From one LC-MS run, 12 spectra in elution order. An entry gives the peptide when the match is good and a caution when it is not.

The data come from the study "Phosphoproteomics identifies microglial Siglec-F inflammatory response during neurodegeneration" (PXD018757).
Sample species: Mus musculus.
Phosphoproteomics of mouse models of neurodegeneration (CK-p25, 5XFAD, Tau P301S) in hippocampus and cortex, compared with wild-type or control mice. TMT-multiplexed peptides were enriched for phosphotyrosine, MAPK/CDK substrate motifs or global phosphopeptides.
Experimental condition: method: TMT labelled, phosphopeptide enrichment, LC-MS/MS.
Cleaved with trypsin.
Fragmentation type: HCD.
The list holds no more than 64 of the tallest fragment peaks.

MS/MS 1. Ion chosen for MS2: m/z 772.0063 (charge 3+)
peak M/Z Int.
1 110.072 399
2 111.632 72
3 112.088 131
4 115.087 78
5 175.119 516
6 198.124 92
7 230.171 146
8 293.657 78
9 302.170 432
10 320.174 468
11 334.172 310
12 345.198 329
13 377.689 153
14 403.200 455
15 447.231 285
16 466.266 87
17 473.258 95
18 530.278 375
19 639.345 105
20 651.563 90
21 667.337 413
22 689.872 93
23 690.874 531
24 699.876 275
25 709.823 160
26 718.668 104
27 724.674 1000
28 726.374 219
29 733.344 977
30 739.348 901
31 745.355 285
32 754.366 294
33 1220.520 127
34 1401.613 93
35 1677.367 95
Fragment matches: 175.119: y1, 447.231: y4, 302.170: y5^2+, 403.200: y7^2+, 345.198: b1, 473.258: b2, 530.278: b3, 667.337: b4, 334.172: b4^2+, 754.366: b5, 377.689: b5^2+, 293.657: y5-NH3^2+, 639.345: a4, 726.374: a5, 739.348: precursor-H3PO4^3+, 110.072: imm. H, 112.088: imm. R-NH3, 230.171: intact tag
Top hit: (+229.16)-DQGHSPQTS(+79.97)FDSDRGSQR (0.60); or (+229.16)-DQGHSPQT(+79.97)SFDSDRGSQR (0.35)
Organism: Mus musculus; Neutral mass: 2312.997 Da

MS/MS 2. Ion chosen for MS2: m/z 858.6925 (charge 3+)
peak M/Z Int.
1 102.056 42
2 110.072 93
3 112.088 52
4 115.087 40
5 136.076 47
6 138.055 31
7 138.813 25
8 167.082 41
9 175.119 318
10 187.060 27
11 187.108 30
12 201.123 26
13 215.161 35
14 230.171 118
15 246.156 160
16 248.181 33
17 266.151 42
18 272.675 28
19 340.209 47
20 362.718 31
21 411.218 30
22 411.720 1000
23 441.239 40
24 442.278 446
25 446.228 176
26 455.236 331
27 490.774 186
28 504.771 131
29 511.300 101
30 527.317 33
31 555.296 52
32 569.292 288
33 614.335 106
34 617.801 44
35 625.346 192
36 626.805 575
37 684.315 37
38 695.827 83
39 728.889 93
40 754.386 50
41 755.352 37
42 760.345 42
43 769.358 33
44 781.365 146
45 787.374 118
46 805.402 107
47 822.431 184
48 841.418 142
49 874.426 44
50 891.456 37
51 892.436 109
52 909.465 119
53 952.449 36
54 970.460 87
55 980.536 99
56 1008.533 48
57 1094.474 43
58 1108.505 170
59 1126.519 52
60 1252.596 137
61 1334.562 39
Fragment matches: 175.119: y1, 246.156: y2, 442.278: y4, 272.675: b3^2+, 822.431: b5, 411.720: b5^2+, 909.465: b6, 455.236: b6^2+, 1008.533: b7, 504.771: b7^2+, 569.292: b8^2+, 1252.596: b9, 626.805: b9^2+, 511.300: y5-H3PO4, 625.346: y6-H3PO4, 754.386: y7-H3PO4, 841.418: y8-H3PO4, 970.460: y9-H3PO4, 527.317: b3-NH3, 805.402: b5-NH3, 891.456: b6-H2O, 892.436: b6-NH3, 446.228: b6-H2O^2+, 617.801: b9-H2O^2+, 769.358: b12-H3PO4^2+, 980.536: a7, 187.108: int. SV, 102.056: imm. E, 112.088: imm. R-NH3, 136.076: imm. Y, 230.171: intact tag
Top hit: (+229.16)-RASYDSVEDSS(+79.97)ESENS(+79.97)PVAR (0.65); or (+229.16)-RASYDSVEDS(+79.97)SESENS(+79.97)PVAR (0.35)
Organism: Mus musculus; Neutral mass: 2573.056 Da

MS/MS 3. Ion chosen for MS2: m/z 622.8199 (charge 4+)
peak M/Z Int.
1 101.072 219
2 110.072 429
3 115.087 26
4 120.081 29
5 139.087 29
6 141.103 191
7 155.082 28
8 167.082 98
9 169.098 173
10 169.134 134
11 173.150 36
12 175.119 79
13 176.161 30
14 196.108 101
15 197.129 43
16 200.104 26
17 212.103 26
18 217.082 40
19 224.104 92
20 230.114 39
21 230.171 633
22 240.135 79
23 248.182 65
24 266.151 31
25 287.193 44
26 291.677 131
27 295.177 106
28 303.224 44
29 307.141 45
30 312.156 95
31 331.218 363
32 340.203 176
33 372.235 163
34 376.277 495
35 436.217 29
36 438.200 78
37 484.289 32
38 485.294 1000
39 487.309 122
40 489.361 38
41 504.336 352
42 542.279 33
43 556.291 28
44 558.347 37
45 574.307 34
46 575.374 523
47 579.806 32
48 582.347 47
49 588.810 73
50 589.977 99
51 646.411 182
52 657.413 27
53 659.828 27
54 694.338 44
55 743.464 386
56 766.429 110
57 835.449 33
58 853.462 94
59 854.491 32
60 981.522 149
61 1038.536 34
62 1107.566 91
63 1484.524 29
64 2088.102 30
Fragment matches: 376.277: y1, 504.336: y2, 575.374: y3, 646.411: y4, 743.464: y5, 372.235: y5^2+, 331.218: b1, 485.294: b3, 582.347: b4, 766.429: b6, 853.462: b7, 981.522: b8, 1038.536: b9, 487.309: y2-NH3, 558.347: y3-NH3, 854.491: y6-NH3, 835.449: b7-H2O, 1107.566: b10-H3PO4, 303.224: a1, 141.103: int. PA-CO, 155.082: int. PG, 169.098: int. PA, 169.134: int. PV-CO, 197.129: int. PV, 200.104: int. AQ, 212.103: int. TQ-H2O, 217.082: int. DT, 230.114: int. TQ, 240.135: int. PAA, 312.156: int. PVD, 436.217: int. PGPPS, 101.072: imm. Q, 230.171: intact tag
Top hit: (+229.16)-TPGPPSSQGS(+79.97)PVDTQPAAQK(+229.16) (0.95)
Modifications: a TMT 6/10/11-plex tag on the N-terminus, phosphorylation on S10 and a TMT 6/10/11-plex tag on K20; Organism: Mus musculus; Neutral mass: 2487.250 Da; Residues whose order the peaks leave open: P2-G3, P5-S6, S10-Q15

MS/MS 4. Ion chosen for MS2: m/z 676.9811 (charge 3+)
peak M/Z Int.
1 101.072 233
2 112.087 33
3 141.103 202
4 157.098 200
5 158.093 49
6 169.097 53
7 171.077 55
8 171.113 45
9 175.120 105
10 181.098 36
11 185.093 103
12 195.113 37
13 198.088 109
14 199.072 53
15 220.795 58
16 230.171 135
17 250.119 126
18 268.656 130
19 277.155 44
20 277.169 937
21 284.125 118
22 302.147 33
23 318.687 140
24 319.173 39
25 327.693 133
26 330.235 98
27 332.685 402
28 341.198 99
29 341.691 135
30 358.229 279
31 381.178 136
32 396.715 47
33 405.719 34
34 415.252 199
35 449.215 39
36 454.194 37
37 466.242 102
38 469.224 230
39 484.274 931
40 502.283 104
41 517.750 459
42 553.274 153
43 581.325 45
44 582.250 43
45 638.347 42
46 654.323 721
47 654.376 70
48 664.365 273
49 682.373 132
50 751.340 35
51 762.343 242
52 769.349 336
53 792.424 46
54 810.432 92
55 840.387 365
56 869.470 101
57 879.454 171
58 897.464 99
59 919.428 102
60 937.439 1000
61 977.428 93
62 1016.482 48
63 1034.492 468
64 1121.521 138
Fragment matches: 175.120: y1, 319.173: y3, 466.242: y4, 553.274: y5, 654.323: y6, 769.349: y7, 840.387: y8, 937.439: y9, 469.224: y9^2+, 1034.492: y10, 517.750: y10^2+, 1121.521: y11, 358.229: b1, 415.252: b2, 582.250: b3, 158.093: y1-NH3, 302.147: y3-NH3, 449.215: y4-NH3, 751.340: y7-H2O, 919.428: y9-H2O, 1016.482: y10-H2O, 484.274: b3-H3PO4, 581.325: b4-H3PO4, 682.373: b5-H3PO4, 762.343: b5-H2O, 810.432: b6-H3PO4, 897.464: b7-H3PO4, 977.428: b7-H2O, 330.235: a1, 141.103: int. PA-CO, 157.098: int. SP-CO, 169.097: int. PA, 185.093: int. SP, 195.113: int. PP, 284.125: int. PAD, 381.178: int. PPAD, 101.072: imm. Q, 112.087: imm. R-NH3, 230.171: intact tag
Top hit: (+229.16)-QGS(+79.97)PTQSPPADTSFGSR (0.98)
Modifications: a TMT 6/10/11-plex tag on the N-terminus and phosphorylation on S3; Organism: Mus musculus; Neutral mass: 2027.921 Da; Residues whose order the peaks leave open: P4-Q6, G15-S16

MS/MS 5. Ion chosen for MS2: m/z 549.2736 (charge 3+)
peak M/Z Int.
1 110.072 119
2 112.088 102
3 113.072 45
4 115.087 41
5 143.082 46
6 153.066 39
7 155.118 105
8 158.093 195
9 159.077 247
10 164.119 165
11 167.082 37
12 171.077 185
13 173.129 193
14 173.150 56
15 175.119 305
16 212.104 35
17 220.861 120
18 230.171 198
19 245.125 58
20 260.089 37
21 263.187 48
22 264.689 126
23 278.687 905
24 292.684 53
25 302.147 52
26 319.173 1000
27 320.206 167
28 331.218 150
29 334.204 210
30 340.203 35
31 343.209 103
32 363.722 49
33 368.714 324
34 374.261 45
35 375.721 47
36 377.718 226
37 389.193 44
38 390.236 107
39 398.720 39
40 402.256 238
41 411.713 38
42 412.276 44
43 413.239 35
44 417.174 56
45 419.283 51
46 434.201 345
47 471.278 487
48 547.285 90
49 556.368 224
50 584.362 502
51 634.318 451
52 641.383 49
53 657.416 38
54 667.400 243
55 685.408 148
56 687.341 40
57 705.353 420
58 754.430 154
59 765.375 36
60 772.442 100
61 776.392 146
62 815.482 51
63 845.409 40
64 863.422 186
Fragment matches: 175.119: y1, 319.173: y3, 434.201: y4, 547.285: y5, 634.318: y6, 705.353: y7, 776.392: y8, 863.422: y9, 331.218: b1, 402.256: b2, 158.093: y1-NH3, 245.125: y2-NH3, 302.147: y3-NH3, 417.174: y4-NH3, 687.341: y7-H2O, 845.409: y9-H2O, 471.278: b3-H3PO4, 584.362: b4-H3PO4, 685.408: b5-H3PO4, 765.375: b5-H2O, 772.442: b6-H3PO4, 374.261: a2, 115.087: int. AA-CO, 143.082: int. AA, 159.077: int. SA, 260.089: int. DGS, 112.088: imm. R-NH3, 230.171: intact tag
Top hit: (+229.16)-TAS(+79.97)LTSAASIDGSR (0.99)
Modifications: a TMT 6/10/11-plex tag on the N-terminus and phosphorylation on S3; Organism: Mus musculus; Neutral mass: 1644.799 Da; Residues whose order the peaks leave open: S3-T5, G12-S13

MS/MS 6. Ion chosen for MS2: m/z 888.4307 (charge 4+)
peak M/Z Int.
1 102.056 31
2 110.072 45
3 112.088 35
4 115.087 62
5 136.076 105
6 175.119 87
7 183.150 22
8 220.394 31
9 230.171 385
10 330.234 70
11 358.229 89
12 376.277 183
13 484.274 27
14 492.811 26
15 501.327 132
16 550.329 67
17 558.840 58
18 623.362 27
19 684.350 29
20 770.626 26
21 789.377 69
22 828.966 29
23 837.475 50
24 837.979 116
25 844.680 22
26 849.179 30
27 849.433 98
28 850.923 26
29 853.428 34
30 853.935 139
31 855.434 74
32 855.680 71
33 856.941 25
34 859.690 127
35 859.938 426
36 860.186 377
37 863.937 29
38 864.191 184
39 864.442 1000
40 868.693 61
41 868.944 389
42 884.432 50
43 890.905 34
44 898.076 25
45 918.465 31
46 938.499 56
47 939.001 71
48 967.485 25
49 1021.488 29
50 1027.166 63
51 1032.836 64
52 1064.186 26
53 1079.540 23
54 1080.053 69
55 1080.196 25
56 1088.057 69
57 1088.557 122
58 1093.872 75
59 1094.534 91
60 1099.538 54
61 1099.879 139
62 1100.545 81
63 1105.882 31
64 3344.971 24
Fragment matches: 376.277: y1, 501.327: y6^2+, 558.840: y7^2+, 623.362: y8^2+, 837.475: y12^2+, 938.499: y14^2+, 1088.057: y17^2+, 358.229: b1, 492.811: y6-NH3^2+, 550.329: y7-NH3^2+, 828.966: y12-NH3^2+, 1079.540: y17-NH3^2+, 484.274: b3-H3PO4, 684.350: b5-H3PO4, 789.377: b13-H3PO4^2+, 330.234: a1, 863.937: precursor-H3PO4^4+, 102.056: imm. E, 112.088: imm. R-NH3, 136.076: imm. Y, 230.171: intact tag, 939.001: y14^2+ isotope, 1088.557: y17^2+ isotope
Top hit: (+229.16)-QGS(+79.97)AESYTSRPSDSDVSLEEDREALRK(+229.16) (0.75); or (+229.16)-QGSAES(+79.97)YTSRPSDSDVSLEEDREALRK(+229.16) (0.05)
Organism: Mus musculus; Neutral mass: 3549.694 Da

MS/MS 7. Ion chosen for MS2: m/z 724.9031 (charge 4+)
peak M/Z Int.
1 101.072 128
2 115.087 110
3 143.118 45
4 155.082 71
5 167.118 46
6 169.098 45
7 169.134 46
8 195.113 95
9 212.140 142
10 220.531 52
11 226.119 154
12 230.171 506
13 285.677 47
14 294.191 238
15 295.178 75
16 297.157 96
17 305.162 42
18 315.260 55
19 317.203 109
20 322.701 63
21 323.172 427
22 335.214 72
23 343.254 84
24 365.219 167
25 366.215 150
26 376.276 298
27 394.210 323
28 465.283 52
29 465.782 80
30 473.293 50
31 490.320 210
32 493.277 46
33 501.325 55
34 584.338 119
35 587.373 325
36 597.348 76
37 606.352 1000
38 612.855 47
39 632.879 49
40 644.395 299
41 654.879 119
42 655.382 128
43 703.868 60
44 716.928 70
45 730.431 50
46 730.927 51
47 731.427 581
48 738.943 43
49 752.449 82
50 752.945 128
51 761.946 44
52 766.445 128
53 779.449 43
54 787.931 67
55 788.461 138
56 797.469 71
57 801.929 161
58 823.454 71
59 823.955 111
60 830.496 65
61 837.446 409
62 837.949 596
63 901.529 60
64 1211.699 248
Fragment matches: 376.276: y1, 490.320: y2, 587.373: y3, 294.191: y3^2+, 644.395: y4, 322.701: y4^2+, 731.427: y5, 366.215: y5^2+, 830.496: y6, 901.529: y7, 343.254: b1, 501.325: b3, 465.782: b7^2+, 703.868: b11^2+, 801.929: b13^2+, 837.446: b14^2+, 473.293: y2-NH3, 285.677: y3-NH3^2+, 1211.699: b10-H3PO4, 606.352: b10-H3PO4^2+, 654.879: b11-H3PO4^2+, 752.945: b13-H3PO4^2+, 788.461: b14-H3PO4^2+, 315.260: a1, 155.082: int. GP, 167.118: int. PP-CO, 169.098: int. AP, 195.113: int. PP, 226.119: int. PQ, 297.157: int. PQA, 323.172: int. PPQ, 365.219: int. PPVA, 394.210: int. APPQ, 493.277: int. PPQAV, 101.072: imm. Q, 230.171: intact tag, 655.382: b11-H3PO4^2+ isotope, 837.949: b14^2+ isotope
Top hit: (+229.16)-LSAVSSRPTT(+79.97)PPVAPPQAVSGPNK(+229.16) (0.45); or (+229.16)-LSAVS(+79.97)SRPTTPPVAPPQAVSGPNK(+229.16) (0.30); or (+229.16)-LSAVSSRPT(+79.97)TPPVAPPQAVSGPNK(+229.16) (0.20); or (+229.16)-LSAVSS(+79.97)RPTTPPVAPPQAVSGPNK(+229.16) (0.05)
Organism: Mus musculus; Neutral mass: 2895.583 Da

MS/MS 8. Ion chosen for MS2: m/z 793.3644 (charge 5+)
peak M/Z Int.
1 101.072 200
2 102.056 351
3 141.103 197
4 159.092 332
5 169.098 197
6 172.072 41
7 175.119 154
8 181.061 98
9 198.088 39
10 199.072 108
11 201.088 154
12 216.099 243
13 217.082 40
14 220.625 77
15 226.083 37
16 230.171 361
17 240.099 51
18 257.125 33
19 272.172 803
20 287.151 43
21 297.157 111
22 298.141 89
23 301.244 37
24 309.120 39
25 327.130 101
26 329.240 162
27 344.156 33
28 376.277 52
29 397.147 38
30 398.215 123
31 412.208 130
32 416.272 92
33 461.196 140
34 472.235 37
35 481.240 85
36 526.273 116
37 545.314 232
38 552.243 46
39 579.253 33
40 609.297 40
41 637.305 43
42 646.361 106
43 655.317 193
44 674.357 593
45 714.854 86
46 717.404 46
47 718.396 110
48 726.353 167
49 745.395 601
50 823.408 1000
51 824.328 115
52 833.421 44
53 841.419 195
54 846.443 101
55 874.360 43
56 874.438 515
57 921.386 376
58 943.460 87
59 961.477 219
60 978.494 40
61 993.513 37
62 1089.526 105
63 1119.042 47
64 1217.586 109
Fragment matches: 175.119: y1, 272.172: y2, 824.328: y7, 921.386: y8, 461.196: y8^2+, 329.240: b1, 416.272: b2, 545.314: b3, 674.357: b4, 745.395: b5, 874.438: b6, 961.477: b7, 1089.526: b8, 1217.586: b9, 398.215: y4-H3PO4, 526.273: y5-H3PO4, 655.317: y6-H3PO4, 726.353: y7-H3PO4, 823.408: y8-H3PO4, 412.208: y8-H3PO4^2+, 993.513: y10-H3PO4, 943.460: b7-H2O, 301.244: a1, 646.361: a4, 717.404: a5, 846.443: a6, 141.103: int. PA-CO, 169.098: int. PA, 172.072: int. NG, 198.088: int. SQ-H2O, 199.072: int. SE-H2O, 201.088: int. EA, 216.099: int. SQ, 217.082: int. SE, 257.125: int. QQ, 298.141: int. PAE, 344.156: int. SQQ, 101.072: imm. Q, 102.056: imm. E, 159.092: imm. W, 230.171: intact tag
Top hit: (+229.16)-VSEEAESQQWDTSK(+229.16)GDQVS(+79.97)QNGLPAEQGS(+79.97)PR (0.50); or (+229.16)-VSEEAESQQWDTS(+79.97)K(+229.16)GDQVSQNGLPAEQGS(+79.97)PR (0.25); or (+229.16)-VSEEAESQQWDT(+79.97)SK(+229.16)GDQVSQNGLPAEQGS(+79.97)PR (0.20)
Organism: Mus musculus; Neutral mass: 3961.786 Da

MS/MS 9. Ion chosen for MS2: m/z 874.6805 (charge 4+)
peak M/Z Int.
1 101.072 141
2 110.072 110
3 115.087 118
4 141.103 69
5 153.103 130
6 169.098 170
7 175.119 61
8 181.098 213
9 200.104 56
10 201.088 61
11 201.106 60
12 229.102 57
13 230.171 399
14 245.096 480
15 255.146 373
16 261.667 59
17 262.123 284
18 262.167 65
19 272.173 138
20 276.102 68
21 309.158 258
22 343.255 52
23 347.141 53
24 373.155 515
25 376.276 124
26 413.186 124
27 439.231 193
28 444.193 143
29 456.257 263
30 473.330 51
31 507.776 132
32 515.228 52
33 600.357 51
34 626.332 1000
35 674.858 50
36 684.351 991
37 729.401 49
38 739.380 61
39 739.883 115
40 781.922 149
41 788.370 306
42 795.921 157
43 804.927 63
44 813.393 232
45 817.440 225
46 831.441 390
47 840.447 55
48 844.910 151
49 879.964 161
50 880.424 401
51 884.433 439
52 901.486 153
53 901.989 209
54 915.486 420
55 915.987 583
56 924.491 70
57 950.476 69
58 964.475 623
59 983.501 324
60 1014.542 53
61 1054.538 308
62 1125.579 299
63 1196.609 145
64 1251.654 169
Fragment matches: 175.119: y1, 272.173: y2, 456.257: y4, 684.351: y6, 813.393: y7, 884.433: y8, 983.501: y9, 1054.538: y10, 1125.579: y11, 1196.609: y12, 343.255: b1, 600.357: b4, 729.401: b5, 1014.542: b7, 507.776: b7^2+, 788.370: b12^2+, 844.910: b13^2+, 880.424: b14^2+, 964.475: b16^2+, 255.146: y2-NH3, 439.231: y4-NH3, 1251.654: b10-H3PO4, 626.332: b10-H3PO4^2+, 674.858: b11-H3PO4^2+, 739.380: b12-H3PO4^2+, 795.921: b13-H3PO4^2+, 831.441: b14-H3PO4^2+, 879.964: b15-H3PO4^2+, 915.486: b16-H3PO4^2+, 141.103: int. AP-CO, 169.098: int. AP, 200.104: int. QA, 201.088: int. AE, 201.106: int. PM-CO, 229.102: int. PM, 245.096: int. PM(+15.99), 276.102: int. M(+15.99)Q, 347.141: int. M(+15.99)QA, 373.155: int. PM(+15.99)Q, 413.186: int. PAPM(+15.99), 444.193: int. APM(+15.99)Q, 515.228: int. PM(+15.99)QAA, 101.072: imm. Q, 230.171: intact tag, 915.987: b16-H3PO4^2+ isotope
Top hit: (+229.16)-LGAEEERPGT(+79.97)PELAPAPM(+15.99)QAAAVAEPMPSPR (0.99)
Modifications: a TMT 6/10/11-plex tag on the N-terminus, phosphorylation on T10 and oxidation on M18; Organism: Mus musculus; Neutral mass: 3494.693 Da; Residues whose order the peaks leave open: G2-E4, E6-R7, P8-E12, P15-A16, P17-Q19, P26-M27, P28-S29

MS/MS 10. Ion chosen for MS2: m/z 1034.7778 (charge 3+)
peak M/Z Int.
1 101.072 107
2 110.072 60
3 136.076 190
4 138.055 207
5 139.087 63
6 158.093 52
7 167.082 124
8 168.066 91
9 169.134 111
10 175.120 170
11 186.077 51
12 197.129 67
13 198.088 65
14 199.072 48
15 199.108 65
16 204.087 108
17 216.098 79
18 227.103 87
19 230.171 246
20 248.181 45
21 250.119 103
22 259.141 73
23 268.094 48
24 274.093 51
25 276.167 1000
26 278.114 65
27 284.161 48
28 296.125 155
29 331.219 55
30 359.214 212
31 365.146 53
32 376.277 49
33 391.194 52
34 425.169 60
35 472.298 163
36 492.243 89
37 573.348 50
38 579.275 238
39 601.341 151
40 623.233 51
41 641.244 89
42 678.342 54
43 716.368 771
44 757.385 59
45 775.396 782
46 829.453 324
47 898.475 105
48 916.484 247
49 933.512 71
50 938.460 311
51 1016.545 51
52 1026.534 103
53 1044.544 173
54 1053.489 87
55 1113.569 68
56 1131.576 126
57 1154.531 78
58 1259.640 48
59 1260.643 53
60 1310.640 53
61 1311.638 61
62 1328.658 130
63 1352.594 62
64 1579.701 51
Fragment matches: 175.120: y1, 276.167: y2, 391.194: y3, 492.243: y4, 579.275: y5, 678.342: y6, 775.396: y7, 938.460: y8, 1053.489: y9, 1154.531: y10, 359.214: b1, 472.298: b2, 601.341: b3, 716.368: b4, 829.453: b5, 916.484: b6, 1044.544: b7, 1131.576: b8, 1259.640: b9, 158.093: y1-NH3, 259.141: y2-NH3, 757.385: y7-H2O, 1352.594: y12-H3PO4, 898.475: b6-H2O, 1026.534: b7-H2O, 1113.569: b8-H2O, 1328.658: b10-H3PO4, 331.219: a1, 573.348: a3, 1016.545: a7, 169.134: int. PV-CO, 197.129: int. PV, 198.088: int. SQ-H2O, 199.108: int. PE-CO, 216.098: int. SQ, 227.103: int. PE, 284.161: int. PVS, 101.072: imm. Q, 136.076: imm. Y, 230.171: intact tag, 1260.643: b9 isotope
Top hit: (+229.16)-EIEDLSQSQS(+79.97)PES(+79.97)ETDYPVSTDTR (0.95)
Modifications: a TMT 6/10/11-plex tag on the N-terminus, phosphorylation on S10 and phosphorylation on S13; Organism: Mus musculus; Neutral mass: 3101.312 Da; Residues whose order the peaks leave open: S10-E14

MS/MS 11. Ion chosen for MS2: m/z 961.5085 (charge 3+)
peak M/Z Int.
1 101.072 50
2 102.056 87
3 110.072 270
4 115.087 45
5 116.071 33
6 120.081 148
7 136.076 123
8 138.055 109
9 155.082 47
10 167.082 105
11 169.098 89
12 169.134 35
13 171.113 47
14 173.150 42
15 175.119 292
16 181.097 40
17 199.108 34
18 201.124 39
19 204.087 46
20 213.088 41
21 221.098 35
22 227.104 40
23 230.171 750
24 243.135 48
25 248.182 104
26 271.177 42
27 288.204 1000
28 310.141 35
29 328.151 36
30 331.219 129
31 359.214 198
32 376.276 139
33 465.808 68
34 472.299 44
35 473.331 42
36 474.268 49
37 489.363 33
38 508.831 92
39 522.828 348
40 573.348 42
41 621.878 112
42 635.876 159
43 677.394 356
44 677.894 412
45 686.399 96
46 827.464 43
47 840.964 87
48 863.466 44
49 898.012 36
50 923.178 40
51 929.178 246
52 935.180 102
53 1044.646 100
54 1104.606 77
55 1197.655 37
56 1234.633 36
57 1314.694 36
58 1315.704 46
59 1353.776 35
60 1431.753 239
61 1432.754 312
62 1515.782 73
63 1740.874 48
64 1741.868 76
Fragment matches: 175.119: y1, 288.204: y2, 474.268: y4, 863.466: y7, 1104.606: y9, 1431.753: y12, 359.214: b1, 472.299: b2, 573.348: b3, 465.808: b4^2+, 1044.646: b5, 522.828: b5^2+, 635.876: b7^2+, 271.177: y2-NH3, 1740.874: y15-H3PO4, 1353.776: b8-H3PO4, 677.394: b8-H3PO4^2+, 840.964: b11-H3PO4^2+, 331.219: a1, 171.113: int. PT-CO, 181.097: int. PT-H2O, 199.108: int. PT, 227.104: int. PE, 243.135: int. EL, 310.141: int. PTE-H2O, 328.151: int. PTE, 101.072: imm. Q, 102.056: imm. E, 120.081: imm. F, 230.171: intact tag, 677.894: b8-H3PO4^2+ isotope, 1432.754: y12 isotope, 1741.868: y15-H3PO4 isotope
Top hit: (+229.16)-ELTK(+229.16)NPET(+79.97)PTELQFIEADLR (0.98)
Modifications: a TMT 6/10/11-plex tag on the N-terminus, a TMT 6/10/11-plex tag on K4 and phosphorylation on T8; Organism: Mus musculus; Neutral mass: 2881.504 Da; Residues whose order the peaks leave open: P6-E7, P9-E11, L12-Q13, F14-E16, A17-D18

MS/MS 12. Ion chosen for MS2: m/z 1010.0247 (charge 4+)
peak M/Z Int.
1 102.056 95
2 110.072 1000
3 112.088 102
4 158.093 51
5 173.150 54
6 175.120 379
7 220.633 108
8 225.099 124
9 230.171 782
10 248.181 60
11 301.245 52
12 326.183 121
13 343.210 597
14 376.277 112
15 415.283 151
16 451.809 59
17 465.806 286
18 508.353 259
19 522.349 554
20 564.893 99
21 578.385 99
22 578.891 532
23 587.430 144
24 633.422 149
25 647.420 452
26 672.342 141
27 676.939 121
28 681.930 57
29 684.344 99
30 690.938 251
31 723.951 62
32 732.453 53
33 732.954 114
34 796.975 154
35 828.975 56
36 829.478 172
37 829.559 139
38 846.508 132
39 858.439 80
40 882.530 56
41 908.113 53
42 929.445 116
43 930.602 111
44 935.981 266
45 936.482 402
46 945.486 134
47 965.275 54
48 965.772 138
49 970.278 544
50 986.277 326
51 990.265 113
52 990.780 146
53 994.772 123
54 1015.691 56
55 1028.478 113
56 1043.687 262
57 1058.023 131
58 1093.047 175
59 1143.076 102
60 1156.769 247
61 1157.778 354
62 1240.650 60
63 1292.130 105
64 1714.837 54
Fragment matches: 175.120: y1, 343.210: y3, 587.430: b1, 829.559: b3, 415.283: b3^2+, 930.602: b4, 465.806: b4^2+, 1043.687: b5, 522.349: b5^2+, 1156.769: b6, 578.891: b6^2+, 647.420: b7^2+, 690.938: b8^2+, 828.975: b10^2+, 158.093: y1-NH3, 326.183: y3-NH3, 684.344: y8-H3PO4, 1028.478: y12-H3PO4, 935.981: y18-H3PO4^2+, 681.930: b8-H2O^2+, 1015.691: a5, 225.099: int. HS, 102.056: imm. E, 110.072: imm. H, 112.088: imm. R-NH3, 230.171: intact tag, 936.482: y18-H3PO4^2+ isotope, 1157.778: b6 isotope
Top hit: (+229.16)-K(+229.16)LETLLHSM(+15.99)EVAQNGVAK(+229.16)EEGTGESAGGS(+79.97)PAR (0.70); or (+229.16)-K(+229.16)LETLLHSM(+15.99)EVAQNGVAK(+229.16)EEGTGES(+79.97)AGGSPAR (0.20)
Organism: Mus musculus; Neutral mass: 4036.070 Da